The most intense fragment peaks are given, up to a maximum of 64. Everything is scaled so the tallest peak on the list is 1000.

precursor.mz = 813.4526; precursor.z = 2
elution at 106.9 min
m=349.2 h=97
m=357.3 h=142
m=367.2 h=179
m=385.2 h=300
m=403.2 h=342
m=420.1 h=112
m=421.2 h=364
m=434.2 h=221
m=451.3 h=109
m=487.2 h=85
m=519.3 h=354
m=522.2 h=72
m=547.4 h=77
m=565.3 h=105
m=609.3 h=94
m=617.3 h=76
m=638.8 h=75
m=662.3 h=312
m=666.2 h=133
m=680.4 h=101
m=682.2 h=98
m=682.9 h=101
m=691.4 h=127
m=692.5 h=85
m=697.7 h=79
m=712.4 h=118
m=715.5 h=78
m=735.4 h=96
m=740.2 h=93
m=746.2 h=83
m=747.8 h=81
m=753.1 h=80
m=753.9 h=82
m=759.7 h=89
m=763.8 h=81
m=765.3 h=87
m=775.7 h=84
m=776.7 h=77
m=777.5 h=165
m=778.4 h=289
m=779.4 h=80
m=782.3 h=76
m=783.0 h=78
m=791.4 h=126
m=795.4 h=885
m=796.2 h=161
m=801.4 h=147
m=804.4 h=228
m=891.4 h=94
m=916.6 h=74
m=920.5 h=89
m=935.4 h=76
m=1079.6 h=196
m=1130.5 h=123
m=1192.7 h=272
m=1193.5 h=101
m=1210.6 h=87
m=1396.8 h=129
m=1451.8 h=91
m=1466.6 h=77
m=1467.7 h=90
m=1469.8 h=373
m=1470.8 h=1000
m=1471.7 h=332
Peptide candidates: {"[TMTpro]-ELGMSLGFAGALR": "almost certain, 99%"}
Modified residues: a TMTpro tag on the N-terminus; Elemental formula: C66[13C]7H121N17[15N]2O20S; Share of listed intensity explained: 22%; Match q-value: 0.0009; Protein's organism: Streptomyces formicae; Precursor neutral mass: 1624.891 Da
Peak assignments: {"y8^2": 403.2, "b1": 434.2, "y5": 487.2, "a2": 519.3, "b2": 547.4, "y6-17": 617.3, "y7": 691.4, "b4": 735.4, "y9": 891.4, "b6": 935.4, "y11": 1079.6, "y12": 1192.7, "y12 13C": 1193.5, "b9": 1210.6, "b12": 1451.8}

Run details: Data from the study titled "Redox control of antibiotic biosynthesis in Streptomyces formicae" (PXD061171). Sampled organism(s): Streptomyces formicae. Conditions of this sample: material: whole-cell biomass; medium: SFM agar; time: 5 days growth. Peptides were generated by digestion with trypsin. Instrument = Orbitrap Eclipse; fragmentation = CID. Fragment m/z values are accurate only to about 0.5.